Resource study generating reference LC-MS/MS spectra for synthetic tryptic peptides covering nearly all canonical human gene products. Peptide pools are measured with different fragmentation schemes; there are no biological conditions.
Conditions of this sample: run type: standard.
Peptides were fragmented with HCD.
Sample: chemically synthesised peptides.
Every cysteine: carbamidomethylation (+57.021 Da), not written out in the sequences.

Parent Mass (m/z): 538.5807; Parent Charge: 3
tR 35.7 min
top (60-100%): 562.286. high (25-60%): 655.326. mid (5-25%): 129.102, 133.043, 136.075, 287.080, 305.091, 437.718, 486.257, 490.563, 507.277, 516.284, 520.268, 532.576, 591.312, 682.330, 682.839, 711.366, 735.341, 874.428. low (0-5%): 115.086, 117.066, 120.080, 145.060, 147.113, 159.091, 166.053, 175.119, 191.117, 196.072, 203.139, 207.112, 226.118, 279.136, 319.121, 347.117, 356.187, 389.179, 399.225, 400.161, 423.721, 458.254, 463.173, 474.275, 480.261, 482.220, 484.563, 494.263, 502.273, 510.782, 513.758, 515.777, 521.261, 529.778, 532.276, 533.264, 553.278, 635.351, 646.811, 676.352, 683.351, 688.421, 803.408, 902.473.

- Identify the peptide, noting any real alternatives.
  GSCWPSSRTLFCR - 99%

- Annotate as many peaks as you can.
  117.066 a2 | 120.080 imm(F) | 133.043 imm(C(cam)) | 145.060 b2 | 159.091 imm(W) | 175.119 y1 | 287.080 b3-H2O | 305.091 b3 | 319.121 int. CW-CO | 347.117 int. CW | 482.220 y3 | 490.563 y11+++ | 513.758 y8++ | 532.576 prec-H2O+++ | 553.278 y9-H2O++ | 562.286 y9++ | 646.811 y10-NH3++ | 655.326 y10++ | 735.341 y11++